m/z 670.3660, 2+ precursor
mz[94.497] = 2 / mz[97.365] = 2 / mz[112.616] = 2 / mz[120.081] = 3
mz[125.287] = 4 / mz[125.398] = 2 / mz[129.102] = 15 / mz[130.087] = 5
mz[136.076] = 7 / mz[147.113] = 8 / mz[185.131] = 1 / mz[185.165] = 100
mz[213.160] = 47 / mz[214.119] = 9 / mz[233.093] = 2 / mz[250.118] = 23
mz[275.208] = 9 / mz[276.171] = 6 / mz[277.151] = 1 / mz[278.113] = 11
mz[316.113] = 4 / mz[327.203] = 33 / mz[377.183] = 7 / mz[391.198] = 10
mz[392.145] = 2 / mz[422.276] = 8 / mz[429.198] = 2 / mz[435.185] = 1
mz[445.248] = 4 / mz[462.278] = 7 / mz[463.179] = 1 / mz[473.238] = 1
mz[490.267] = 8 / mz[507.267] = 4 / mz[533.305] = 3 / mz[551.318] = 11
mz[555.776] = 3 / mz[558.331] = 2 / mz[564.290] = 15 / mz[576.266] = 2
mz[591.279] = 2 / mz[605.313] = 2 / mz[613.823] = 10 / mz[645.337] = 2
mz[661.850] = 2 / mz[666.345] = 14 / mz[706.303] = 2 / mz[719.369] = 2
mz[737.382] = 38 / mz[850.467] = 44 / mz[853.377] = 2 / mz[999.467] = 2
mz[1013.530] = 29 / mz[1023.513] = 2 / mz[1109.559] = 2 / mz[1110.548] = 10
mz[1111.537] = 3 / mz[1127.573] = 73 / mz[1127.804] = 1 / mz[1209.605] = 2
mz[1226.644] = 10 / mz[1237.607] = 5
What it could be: {"IVNYLADEFKK": "secure"}
Modified residues: none
Precursor mass error: -0.7 ppm
Bonds covered: 10 of 10
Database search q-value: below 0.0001
From protein: Chaperone protein DnaK (dnaK, A1B4E9)
Protein positions: 230-240
Taxon: Paracoccus denitrificans
Residues whose order the peaks leave open: none
What each peak is: Imm-F = 120.081, y1-H2O = 129.102, y1-NH3 = 130.087, Imm-Y = 136.076, y1 = 147.113, a2 = 185.165, b2 = 213.160, internal VN = 214.119, internal NY-CO = 250.118, y2 = 275.208, internal FK = 276.171, internal NY = 278.113, internal ADE = 316.113, b3 = 327.203, internal VNY = 377.183, internal NYL = 391.198, internal DEF = 392.145, y3 = 422.276, internal LADE = 429.198, internal ADEF = 463.179, b4-NH3 = 473.238, b4 = 490.267, y8(2+) = 507.267, y4-H2O = 533.305, y4 = 551.318, y9-NH3(2+) = 555.776, y9(2+) = 564.290, y10-NH3(2+) = 605.313, y10(2+) = 613.823, prec-NH3(2+) = 661.850, y5 = 666.345, y6-H2O = 719.369, y6 = 737.382, y7 = 850.467, y8 = 1013.530, y9-H2O = 1109.559, y9-NH3 = 1110.548, y9 = 1127.573, y10-NH3 = 1209.605, y10 = 1226.644

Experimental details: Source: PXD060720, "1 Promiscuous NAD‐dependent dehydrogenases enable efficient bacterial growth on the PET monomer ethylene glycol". The sample originates from Paracoccus denitrificans SD1. Proteolytic enzyme: trypsin. Spectra were acquired by HCD fragmentation; the instrument was Orbitrap Exploris 480.